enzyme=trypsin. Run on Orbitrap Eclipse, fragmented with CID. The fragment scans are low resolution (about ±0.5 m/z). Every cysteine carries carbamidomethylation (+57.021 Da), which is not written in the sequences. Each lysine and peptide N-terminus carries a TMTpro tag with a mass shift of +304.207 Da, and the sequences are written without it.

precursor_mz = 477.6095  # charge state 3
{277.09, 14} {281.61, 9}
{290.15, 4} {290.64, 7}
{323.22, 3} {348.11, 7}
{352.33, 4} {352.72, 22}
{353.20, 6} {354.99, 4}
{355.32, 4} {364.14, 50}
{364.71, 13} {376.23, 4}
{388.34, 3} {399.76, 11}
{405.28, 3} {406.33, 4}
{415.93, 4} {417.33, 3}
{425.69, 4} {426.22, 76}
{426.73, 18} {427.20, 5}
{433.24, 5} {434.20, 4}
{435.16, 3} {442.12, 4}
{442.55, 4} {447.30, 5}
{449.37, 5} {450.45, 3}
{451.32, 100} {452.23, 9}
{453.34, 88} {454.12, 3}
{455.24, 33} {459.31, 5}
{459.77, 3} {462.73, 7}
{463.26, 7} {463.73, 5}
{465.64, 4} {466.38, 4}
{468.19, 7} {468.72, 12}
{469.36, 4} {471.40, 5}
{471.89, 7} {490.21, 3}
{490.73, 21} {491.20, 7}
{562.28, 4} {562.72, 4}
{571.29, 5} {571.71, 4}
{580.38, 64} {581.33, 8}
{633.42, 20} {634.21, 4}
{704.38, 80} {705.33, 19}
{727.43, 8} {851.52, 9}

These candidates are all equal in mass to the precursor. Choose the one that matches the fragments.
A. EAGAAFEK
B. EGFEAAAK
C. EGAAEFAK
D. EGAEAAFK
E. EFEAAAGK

Answer: A (EAGAAFEK). How many b and y ions does each candidate match? 13 for A, 3 for B, 7 for C, 5 for D and 5 for E.

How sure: firm
Peaks accounted for: b5 2+ at 352.72, y3 2+ at 364.14, y4 2+ at 399.76, b6 2+ at 426.22, y1 at 451.32, y1 isotope at 452.23, y2 at 580.38, y2 isotope at 581.33, b4 at 633.42, b5 at 704.38, b5 isotope at 705.33, y3 at 727.43, b6 at 851.52